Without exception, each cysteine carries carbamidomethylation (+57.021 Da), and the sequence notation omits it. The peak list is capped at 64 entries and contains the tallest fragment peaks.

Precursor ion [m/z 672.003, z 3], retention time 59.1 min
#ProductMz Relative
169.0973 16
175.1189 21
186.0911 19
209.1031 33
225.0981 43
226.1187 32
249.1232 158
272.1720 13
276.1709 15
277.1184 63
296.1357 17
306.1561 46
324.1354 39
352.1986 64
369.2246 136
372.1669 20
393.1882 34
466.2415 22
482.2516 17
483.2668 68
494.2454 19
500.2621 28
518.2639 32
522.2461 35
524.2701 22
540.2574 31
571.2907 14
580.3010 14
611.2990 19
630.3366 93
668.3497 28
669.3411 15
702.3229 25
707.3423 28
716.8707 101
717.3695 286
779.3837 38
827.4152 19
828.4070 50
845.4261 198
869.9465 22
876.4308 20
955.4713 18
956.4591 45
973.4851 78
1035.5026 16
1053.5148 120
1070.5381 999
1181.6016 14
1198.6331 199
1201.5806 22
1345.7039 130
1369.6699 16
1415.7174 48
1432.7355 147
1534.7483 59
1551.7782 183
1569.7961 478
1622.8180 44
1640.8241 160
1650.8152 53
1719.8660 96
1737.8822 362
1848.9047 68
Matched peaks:
y1 +R 175.1189
y2 +P 272.1720
y3 +P 369.2246
y4 +N 483.2668
y5 +F 630.3366
y6 +S 717.3695
y7 +Q 845.4261
y8 +Q 973.4851
y9 +P 1070.5381
y10 +K 1198.6331
y11 +F 1345.7039
y12 +S 1432.7355
y12++ 716.8707
y13 +H 1569.7961
y14 +A 1640.8241
y15 +P 1737.8822
b2 +FE 277.1184
y3-NH3 352.1986
y4-NH3 466.2415
y7-H2O 827.4152
y7-NH3 828.4070
y8-H2O 955.4713
y8-NH3 956.4591
y9-NH3 1053.5148
y10-NH3 1181.6016
y12-NH3 1415.7174
y13-H2O 1551.7782
y14-H2O 1622.8180
y15-H2O 1719.8660
y16-H2O 1848.9047
a2 249.1232
internal PA 169.0973
internal AH 209.1031
internal HS 225.0981
internal PQ 226.1187
internal FK 276.1709
internal AHS 296.1357
internal PAH 306.1561
internal HSF 372.1669
internal PAHS 393.1882
internal HSFK 500.2621
internal PAHSF 540.2574
internal PAHSFK 668.3497
internal PQQSFN 702.3229
Candidate: FEPAHSFKPQQSFNPPR (confidence 99%)
Modified residues: none
Chemical formula: C93H132N26O25
Calculated monoisotopic mass: 2012.9857 Da
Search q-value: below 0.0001

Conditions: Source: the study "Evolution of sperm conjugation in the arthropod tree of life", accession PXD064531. Conditions of this sample: organism: Cuerna striata; material: spermatostyles (pooled from several males); extract: SDS-PAGE gel slice, in-gel tryptic digest; fraction: gel slice 4. Digest: trypsin. Recorded on Orbitrap Fusion Lumos.